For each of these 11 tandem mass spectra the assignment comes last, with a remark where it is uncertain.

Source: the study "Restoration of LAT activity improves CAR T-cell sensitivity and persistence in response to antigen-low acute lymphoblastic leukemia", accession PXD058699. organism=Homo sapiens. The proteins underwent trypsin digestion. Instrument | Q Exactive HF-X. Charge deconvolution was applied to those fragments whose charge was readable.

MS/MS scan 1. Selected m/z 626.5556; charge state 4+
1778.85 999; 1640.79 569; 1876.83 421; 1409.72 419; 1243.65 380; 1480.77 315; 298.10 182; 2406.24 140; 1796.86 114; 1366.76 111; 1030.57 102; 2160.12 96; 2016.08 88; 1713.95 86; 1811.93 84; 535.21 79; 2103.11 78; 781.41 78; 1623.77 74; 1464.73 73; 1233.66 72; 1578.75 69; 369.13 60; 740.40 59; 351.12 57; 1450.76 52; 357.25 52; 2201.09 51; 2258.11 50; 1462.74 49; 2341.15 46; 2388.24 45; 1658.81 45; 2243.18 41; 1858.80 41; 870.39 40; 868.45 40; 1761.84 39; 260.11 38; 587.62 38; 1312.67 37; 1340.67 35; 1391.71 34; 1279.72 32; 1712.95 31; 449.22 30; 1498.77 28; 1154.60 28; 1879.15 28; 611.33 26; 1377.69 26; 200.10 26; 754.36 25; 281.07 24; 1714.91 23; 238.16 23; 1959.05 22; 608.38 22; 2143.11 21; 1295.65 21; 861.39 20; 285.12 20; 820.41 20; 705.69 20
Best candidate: SGTGSGGSTPHISGPGPGR[Label:13C(6)]PSS[Phospho]K[Label:2H(4)]EGR[Label:13C(6)]
Probability: 40%
Could also be: SGTGSGGSTPHISGPGPGR[Label:13C(6)]PS[Phospho]SK[Label:2H(4)]EGR[Label:13C(6)] (prob. 20%); SGTGSGGSTPHIS[Phospho]GPGPGR[Label:13C(6)]PSSK[Label:2H(4)]EGR[Label:13C(6)] (prob. 20%)
Fragment ions, assuming the first: 238.16 y(2), 285.12 b(4)-H2O, 1279.72 y(13)-H3PO4, 1366.76 y(14)-H3PO4, 1377.69 y(13), 1464.73 y(14), 1713.95 y(17)-H3PO4, 1811.93 y(17), 1959.05 y(20)-H3PO4, 2016.08 y(21)-H3PO4, 2103.11 y(22)-H3PO4, 2160.12 y(23)-H3PO4, 2201.09 y(22), 2258.11 y(23), 2341.15 y(24)-H2O

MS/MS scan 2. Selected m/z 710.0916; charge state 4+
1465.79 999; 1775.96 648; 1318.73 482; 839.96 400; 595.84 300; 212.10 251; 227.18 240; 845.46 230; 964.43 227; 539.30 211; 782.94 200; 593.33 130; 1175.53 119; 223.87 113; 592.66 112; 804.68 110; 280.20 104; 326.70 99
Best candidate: S[Phospho]LPSHMEEAPNVFQLYQR[Label:13C(6)]PTSASR[Label:13C(6)]
Probability: 65%
Could also be: SLPS[Phospho]HMEEAPNVFQLYQR[Label:13C(6)]PTSASR[Label:13C(6)] (prob. 25%)
Fragment ions, assuming the first: 212.10 PN internal, 539.30 y(9)++, 592.66 y(15)+++, 595.84 y(10)++, 782.94 y(13)++, 839.96 y(14)++, 964.43 b(9)-H3PO4, 1175.53 b(11)-H3PO4, 1318.73 y(11), 1465.79 y(12), 1775.96 y(15)

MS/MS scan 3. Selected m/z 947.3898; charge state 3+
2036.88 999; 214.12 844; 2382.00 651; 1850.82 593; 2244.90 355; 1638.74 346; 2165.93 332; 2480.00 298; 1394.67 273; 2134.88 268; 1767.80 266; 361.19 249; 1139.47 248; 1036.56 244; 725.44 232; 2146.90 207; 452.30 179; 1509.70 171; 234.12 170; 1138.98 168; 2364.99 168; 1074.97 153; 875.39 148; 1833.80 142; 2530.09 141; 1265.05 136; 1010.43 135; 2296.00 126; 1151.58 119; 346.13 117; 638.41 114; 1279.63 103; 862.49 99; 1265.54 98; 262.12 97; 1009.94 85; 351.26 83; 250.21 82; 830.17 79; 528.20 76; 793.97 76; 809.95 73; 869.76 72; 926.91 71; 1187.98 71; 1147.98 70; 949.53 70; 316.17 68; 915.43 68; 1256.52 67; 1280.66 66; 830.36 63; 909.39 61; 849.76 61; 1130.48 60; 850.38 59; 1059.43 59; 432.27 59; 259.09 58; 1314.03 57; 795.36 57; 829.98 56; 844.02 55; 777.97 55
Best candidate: VNFSEEGET[Phospho]EEDDQDSSHSSVTTVK[Label:2H(4)]
Probability: 60%
Could also be: VNFS[Phospho]EEGETEEDDQDSSHSSVTTVK[Label:2H(4)] (prob. 35%)
Fragment ions, assuming the first: 214.12 b(2), 234.12 NF-CO internal, 250.21 y(2), 259.09 EE internal, 262.12 NF internal, 351.26 y(3), 361.19 b(3), 452.30 y(4), 638.41 y(6), 725.44 y(7), 862.49 y(8), 875.39 y(16)-H2O++, 949.53 y(9), 1036.56 y(10), 1059.43 y(19)-NH3++, 1147.98 y(21)-H3PO4++, 1151.58 y(11), 1187.98 y(21)-H2O++, 1265.05 y(23)-H3PO4++, 1279.63 y(12), 1314.03 y(23)++, 1394.67 y(13), 1509.70 y(14), 1638.74 y(15), 1767.80 y(16), 1850.82 y(17)-H3PO4, 2036.88 y(19)-H3PO4, 2134.88 y(19), 2165.93 y(20)-H3PO4, 2382.00 y(22)-H3PO4, 2480.00 y(22)

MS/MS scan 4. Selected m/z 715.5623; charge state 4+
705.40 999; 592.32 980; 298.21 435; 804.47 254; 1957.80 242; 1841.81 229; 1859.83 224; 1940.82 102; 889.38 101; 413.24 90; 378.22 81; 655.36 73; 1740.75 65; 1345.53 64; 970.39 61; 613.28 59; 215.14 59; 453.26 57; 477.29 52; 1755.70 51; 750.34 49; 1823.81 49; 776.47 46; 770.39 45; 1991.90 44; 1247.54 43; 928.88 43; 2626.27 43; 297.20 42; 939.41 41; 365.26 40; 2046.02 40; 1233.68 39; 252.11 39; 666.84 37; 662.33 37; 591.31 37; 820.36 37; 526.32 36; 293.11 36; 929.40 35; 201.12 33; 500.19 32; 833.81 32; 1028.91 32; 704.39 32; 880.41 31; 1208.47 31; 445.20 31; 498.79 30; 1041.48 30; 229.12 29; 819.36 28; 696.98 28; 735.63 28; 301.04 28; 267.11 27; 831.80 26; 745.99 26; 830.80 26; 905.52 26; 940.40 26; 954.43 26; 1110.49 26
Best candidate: R[Label:13C(6)]NTVDLVTTC[Carbamidomethyl]HIHS[Phospho]SS[Phospho]DDEIDFK[Label:2H(4)]
Probability: 50%
Could also be: R[Label:13C(6)]NTVDLVTTC[Carbamidomethyl]HIHS[Phospho]S[Phospho]SDDEIDFK[Label:2H(4)] (prob. 25%); R[Label:13C(6)]NTVDLVTTC[Carbamidomethyl]HIHSS[Phospho]S[Phospho]DDEIDFK[Label:2H(4)] (prob. 5%); R[Label:13C(6)]NTVDLVTT[Phospho]C[Carbamidomethyl]HIHSSS[Phospho]DDEIDFK[Label:2H(4)] (prob. 5%)
Fragment ions, assuming the first: 201.12 TV internal, 229.12 DL internal, 298.21 y(2), 378.22 b(3), 413.24 y(3), 453.26 b(8)++, 477.29 b(4), 500.19 TTC[Carbamidomethyl]H internal, 526.32 y(4), 592.32 b(5), 655.36 y(5), 705.40 b(6), 735.63 b(18)+++, 770.39 y(6), 776.47 a(7), 804.47 b(7), 905.52 b(8), 928.88 y(15)-H3PO4++, 954.43 y(8)-H3PO4, 1041.48 y(9)-H3PO4, 1208.47 y(10)-H3PO4, 1345.53 y(11)-H3PO4, 1755.70 y(14)-H3PO4, 1957.80 b(16)-NH3

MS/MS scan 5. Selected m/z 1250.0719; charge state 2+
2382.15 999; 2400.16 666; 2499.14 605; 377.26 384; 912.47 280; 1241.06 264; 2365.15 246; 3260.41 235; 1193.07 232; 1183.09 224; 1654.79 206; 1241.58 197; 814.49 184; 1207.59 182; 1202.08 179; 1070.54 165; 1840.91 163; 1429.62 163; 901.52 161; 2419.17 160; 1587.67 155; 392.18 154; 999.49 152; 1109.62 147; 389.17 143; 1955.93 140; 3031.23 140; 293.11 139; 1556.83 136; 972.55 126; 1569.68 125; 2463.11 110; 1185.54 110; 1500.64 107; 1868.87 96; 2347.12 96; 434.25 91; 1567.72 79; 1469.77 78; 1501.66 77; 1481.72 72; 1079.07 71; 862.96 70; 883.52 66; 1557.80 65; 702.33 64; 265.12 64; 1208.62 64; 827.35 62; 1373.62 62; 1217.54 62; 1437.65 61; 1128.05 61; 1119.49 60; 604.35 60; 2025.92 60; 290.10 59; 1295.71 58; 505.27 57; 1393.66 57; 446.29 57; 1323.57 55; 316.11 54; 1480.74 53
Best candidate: EDALDDSVSSSSVHASPLASS[Phospho]PVR[Label:13C(6)]
Probability: 98%
Share of listed intensity explained: 51%
Fragment ions: 316.11 b(3), 377.26 y(3), 389.17 DSVS internal, 446.29 y(4)-H3PO4, 604.35 y(6)-H3PO4, 702.33 y(6), 814.49 y(8)-H3PO4, 827.35 b(8)-H2O, 901.52 y(9)-H3PO4, 912.47 y(8), 972.55 y(10)-H3PO4, 999.49 y(9), 1070.54 y(10), 1079.07 y(22)-H3PO4++, 1109.62 y(11)-H3PO4, 1128.05 y(22)++, 1185.54 y(23)++, 1207.59 y(11), 1241.06 prec-H2O++, 1241.58 prec-NH3++, 1295.71 y(13)-H3PO4, 1429.62 b(14), 1469.77 y(15)-H3PO4, 1480.74 y(14), 1500.64 b(15), 1556.83 y(16)-H3PO4, 1569.68 b(16)-H2O, 1587.67 b(16), 1654.79 y(16), 1840.91 y(18), 1868.87 b(19), 1955.93 y(19), 2499.14 prec

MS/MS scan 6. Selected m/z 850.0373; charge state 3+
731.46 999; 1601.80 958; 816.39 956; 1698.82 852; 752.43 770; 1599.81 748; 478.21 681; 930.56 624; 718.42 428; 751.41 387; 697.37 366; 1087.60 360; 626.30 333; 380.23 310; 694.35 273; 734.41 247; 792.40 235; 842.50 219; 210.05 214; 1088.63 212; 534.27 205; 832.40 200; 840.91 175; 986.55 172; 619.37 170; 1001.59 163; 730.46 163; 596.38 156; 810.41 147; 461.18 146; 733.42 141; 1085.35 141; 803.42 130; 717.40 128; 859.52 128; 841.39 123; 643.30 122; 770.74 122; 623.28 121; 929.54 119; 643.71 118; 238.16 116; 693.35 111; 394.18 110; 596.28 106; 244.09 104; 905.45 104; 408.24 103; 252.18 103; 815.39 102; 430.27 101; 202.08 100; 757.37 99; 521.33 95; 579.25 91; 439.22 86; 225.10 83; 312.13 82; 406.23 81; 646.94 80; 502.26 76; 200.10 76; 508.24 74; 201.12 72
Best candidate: SHSS[Phospho]SSSSEENSSSSAAQPLLAGEK[Label:2H(4)]
Probability: 20%
Could also be: SHSSS[Phospho]SSSEENSSSSAAQPLLAGEK[Label:2H(4)] (prob. 20%); SHSSSS[Phospho]SSEENSSSSAAQPLLAGEK[Label:2H(4)] (prob. 15%); SHSSSSS[Phospho]SEENSSSSAAQPLLAGEK[Label:2H(4)] (prob. 10%)
Fragment ions, assuming the first: 225.10 b(2), 312.13 b(3), 408.24 y(4), 430.27 y(8)++, 521.33 y(5), 643.71 b(12)++, 731.46 y(7), 842.50 y(8)-NH3, 859.52 y(8), 930.56 y(9), 1001.59 y(10), 1085.35 b(10), 1088.63 y(11)

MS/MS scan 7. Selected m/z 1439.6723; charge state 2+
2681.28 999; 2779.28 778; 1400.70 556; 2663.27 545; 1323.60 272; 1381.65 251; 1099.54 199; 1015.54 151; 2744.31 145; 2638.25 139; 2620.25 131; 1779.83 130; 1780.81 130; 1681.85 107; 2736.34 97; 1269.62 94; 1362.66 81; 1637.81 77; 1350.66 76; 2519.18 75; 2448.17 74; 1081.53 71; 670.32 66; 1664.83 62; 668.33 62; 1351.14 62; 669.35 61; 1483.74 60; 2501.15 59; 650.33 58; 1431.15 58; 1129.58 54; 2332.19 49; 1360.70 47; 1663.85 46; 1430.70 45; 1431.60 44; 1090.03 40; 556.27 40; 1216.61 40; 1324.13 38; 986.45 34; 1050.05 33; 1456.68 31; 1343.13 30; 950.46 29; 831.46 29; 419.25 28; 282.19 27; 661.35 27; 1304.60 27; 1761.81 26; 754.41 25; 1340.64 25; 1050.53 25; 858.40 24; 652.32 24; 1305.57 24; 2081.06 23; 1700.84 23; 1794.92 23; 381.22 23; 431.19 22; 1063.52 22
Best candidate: SSQQPAASTQLPTT[Phospho]PSSNPSGLNQHTR[Label:13C(6)]
Probability: 95%
Share of listed intensity explained: 27%
Fragment ions: 282.19 y(2), 419.25 y(3), 431.19 b(4), 556.27 PAASTQ internal, 661.35 y(5), 670.32 b(7), 831.46 y(7), 858.40 b(9), 986.45 b(10), 1015.54 y(9), 1081.53 b(11)-H2O, 1099.54 b(11), 1129.58 y(10), 1216.61 y(11), 1400.70 y(13), 1431.15 prec-NH3++, 1483.74 y(14)-H3PO4, 1681.85 y(16)-H3PO4, 1761.81 y(16)-H2O, 1779.83 y(16), 1794.92 y(17)-H3PO4, 2448.17 y(23)

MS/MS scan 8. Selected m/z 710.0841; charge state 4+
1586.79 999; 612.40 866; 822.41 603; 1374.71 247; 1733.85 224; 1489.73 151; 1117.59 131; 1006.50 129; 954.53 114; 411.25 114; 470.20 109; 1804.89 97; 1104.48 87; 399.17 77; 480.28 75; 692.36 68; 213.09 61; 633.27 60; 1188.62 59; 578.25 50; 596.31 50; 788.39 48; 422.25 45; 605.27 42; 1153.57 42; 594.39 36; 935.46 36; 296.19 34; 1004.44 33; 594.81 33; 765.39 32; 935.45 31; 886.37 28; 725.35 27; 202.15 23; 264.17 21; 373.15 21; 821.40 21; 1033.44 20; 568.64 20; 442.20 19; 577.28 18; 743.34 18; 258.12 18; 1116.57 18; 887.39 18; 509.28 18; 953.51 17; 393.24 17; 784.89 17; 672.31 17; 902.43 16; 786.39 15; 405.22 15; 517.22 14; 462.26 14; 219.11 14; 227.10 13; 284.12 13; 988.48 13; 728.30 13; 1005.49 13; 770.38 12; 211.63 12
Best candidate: MK[Label:2H(4)]T[Phospho]PADTGFAFPDWAYK[Label:2H(4)]PESSPGSR[Label:13C(6)]
Probability: 95%
Share of listed intensity explained: 71%
Fragment ions: 211.63 y(4)++, 213.09 PD internal, 219.11 FA internal, 227.10 PE internal, 258.12 WA internal, 264.17 b(2), 284.12 PAD internal, 296.19 YK[Label:2H(4)] internal, 373.15 DWA internal, 393.24 YK[Label:2H(4)]P internal, 399.17 PDW internal, 405.22 y(4)-NH3, 422.25 y(4), 470.20 PDWA internal, 509.28 y(5), 517.22 b(9)++, 577.28 b(11)-H3PO4++, 594.81 y(11)++, 596.31 y(6), 633.27 PDWAY internal, 725.35 y(7), 728.30 b(6), 765.39 PDWAYK[Label:2H(4)] internal, 784.89 y(14)-H2O++, 788.39 b(8)-H3PO4, 822.41 y(8), 886.37 b(8), 935.46 b(9)-H3PO4, 954.53 y(9), 1006.50 b(10)-H3PO4, 1033.44 b(9), 1104.48 b(10), 1117.59 y(10), 1153.57 b(11)-H3PO4, 1188.62 y(11), 1374.71 y(12), 1489.73 y(13), 1586.79 y(14), 1733.85 y(15), 1804.89 y(16)

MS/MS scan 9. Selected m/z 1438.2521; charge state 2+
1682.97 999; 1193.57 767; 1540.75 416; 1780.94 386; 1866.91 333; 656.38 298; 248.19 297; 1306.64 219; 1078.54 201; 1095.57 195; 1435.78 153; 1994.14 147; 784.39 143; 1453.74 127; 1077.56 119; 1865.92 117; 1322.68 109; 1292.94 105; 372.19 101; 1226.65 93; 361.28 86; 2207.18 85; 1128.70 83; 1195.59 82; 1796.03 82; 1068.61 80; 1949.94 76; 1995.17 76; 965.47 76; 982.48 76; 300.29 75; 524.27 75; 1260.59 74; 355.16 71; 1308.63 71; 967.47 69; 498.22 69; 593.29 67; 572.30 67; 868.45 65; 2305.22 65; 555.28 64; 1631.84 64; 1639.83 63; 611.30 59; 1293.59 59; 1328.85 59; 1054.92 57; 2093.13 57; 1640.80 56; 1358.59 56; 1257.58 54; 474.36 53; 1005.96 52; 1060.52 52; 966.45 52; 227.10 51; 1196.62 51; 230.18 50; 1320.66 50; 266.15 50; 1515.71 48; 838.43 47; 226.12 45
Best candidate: LNSGISPDPTLPQESISASLNS[Phospho]LLLPK[Label:2H(4)]
Probability: 65%
Could also be: LNSGISPDPTLPQESISAS[Phospho]LNSLLLPK[Label:2H(4)] (prob. 20%)
Fragment ions, assuming the first: 230.18 y(2)-H2O, 248.19 y(2), 355.16 b(4)-NH3, 361.28 y(3), 372.19 b(4), 474.36 y(4), 524.27 PDPTL internal, 555.28 b(6)-NH3, 572.30 b(6), 784.39 b(8), 965.47 b(10)-NH3, 982.48 b(10), 1068.61 y(9), 1077.56 b(11)-H2O, 1078.54 b(11)-NH3, 1095.57 b(11), 1128.70 y(11)-H3PO4, 1226.65 y(11), 1320.66 b(13), 1631.84 b(16)-H2O, 1682.97 y(16)-H3PO4, 1780.94 y(16), 1796.03 y(17)-H3PO4, 1994.14 y(19)-H3PO4, 2207.18 y(20)

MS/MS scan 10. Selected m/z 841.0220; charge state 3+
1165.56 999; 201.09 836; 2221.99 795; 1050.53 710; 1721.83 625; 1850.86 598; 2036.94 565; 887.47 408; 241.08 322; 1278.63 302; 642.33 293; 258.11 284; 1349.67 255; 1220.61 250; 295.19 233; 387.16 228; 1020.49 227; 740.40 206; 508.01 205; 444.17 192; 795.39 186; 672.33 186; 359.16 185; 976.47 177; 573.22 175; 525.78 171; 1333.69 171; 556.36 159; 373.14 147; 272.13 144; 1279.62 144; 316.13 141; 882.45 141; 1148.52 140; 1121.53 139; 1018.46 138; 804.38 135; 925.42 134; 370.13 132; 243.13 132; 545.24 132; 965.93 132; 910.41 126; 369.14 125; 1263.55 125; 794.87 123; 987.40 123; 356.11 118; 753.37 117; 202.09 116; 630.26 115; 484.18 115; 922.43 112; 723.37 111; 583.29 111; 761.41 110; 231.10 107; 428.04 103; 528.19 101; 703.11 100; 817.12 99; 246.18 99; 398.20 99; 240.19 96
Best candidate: AEGEWEDQEALDYFS[Phospho]DK[Label:2H(4)]ESGK[Label:2H(4)]
Probability: 95%
Share of listed intensity explained: 58%
Fragment ions: 201.09 b(2), 258.11 b(3), 295.19 y(3), 316.13 EW internal, 359.16 a(4), 369.14 b(4)-H2O, 373.14 EDQ internal, 387.16 b(4), 444.17 DQEA internal, 525.78 y(9)-H3PO4++, 545.24 a(5), 556.36 y(5), 573.22 b(5), 583.29 y(10)-H3PO4++, 740.40 y(7)-H3PO4, 887.47 y(8)-H3PO4, 910.41 y(15)++, 965.93 y(16)-H2O++, 1050.53 y(9)-H3PO4, 1148.52 y(9), 1165.56 y(10)-H3PO4, 1263.55 y(10), 1278.63 y(11)-H3PO4, 1349.67 y(12)-H3PO4, 1721.83 y(15)-H3PO4, 1850.86 y(16)-H3PO4, 2036.94 y(17)-H3PO4

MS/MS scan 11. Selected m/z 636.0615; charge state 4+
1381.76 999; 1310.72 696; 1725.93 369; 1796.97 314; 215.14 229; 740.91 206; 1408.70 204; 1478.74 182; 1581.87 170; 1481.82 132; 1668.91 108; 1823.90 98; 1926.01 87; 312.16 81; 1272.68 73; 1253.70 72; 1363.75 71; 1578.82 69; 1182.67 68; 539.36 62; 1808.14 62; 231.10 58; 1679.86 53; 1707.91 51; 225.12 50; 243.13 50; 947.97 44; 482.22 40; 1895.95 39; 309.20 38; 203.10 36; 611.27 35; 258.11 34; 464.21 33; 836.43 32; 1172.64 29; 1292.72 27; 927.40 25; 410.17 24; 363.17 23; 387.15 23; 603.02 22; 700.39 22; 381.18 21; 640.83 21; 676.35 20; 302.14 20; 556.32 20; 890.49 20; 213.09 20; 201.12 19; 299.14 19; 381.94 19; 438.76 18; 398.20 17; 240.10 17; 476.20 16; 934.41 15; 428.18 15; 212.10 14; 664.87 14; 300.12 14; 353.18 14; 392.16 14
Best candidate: ELSSTEAGSTVAGAALR[Label:13C(6)]PSHHS[Phospho]QR[Label:13C(6)]
Probability: 90%
Could also be: ELSSTEAGSTVAGAALR[Label:13C(6)]PS[Phospho]HHSQR[Label:13C(6)] (prob. 10%)
Share of listed intensity explained: 79%
Fragment ions, assuming the first: 201.12 LS internal, 203.10 TE-CO internal, 213.09 TE-H2O internal, 215.14 a(2), 225.12 b(2)-H2O, 231.10 TE internal, 240.10 EAG-H2O internal, 243.13 b(2), 258.11 EAG internal, 302.14 TEA internal, 309.20 y(2), 312.16 b(3)-H2O, 410.17 y(6)-H2O++, 476.20 y(3), 556.32 y(9)-H3PO4++, 640.83 y(10)++, 676.35 y(11)++, 740.91 y(14)-H3PO4++, 836.43 y(7)-H3PO4, 934.41 y(7), 947.97 y(18)++, 1182.67 y(10)-H3PO4, 1253.70 y(11)-H3PO4, 1310.72 y(12)-H3PO4, 1381.76 y(13)-H3PO4, 1408.70 y(12), 1578.82 y(14), 1581.87 y(15)-H3PO4, 1668.91 y(16)-H3PO4, 1679.86 y(15), 1725.93 y(17)-H3PO4, 1796.97 y(18)-H3PO4, 1823.90 y(17), 1926.01 y(19)-H3PO4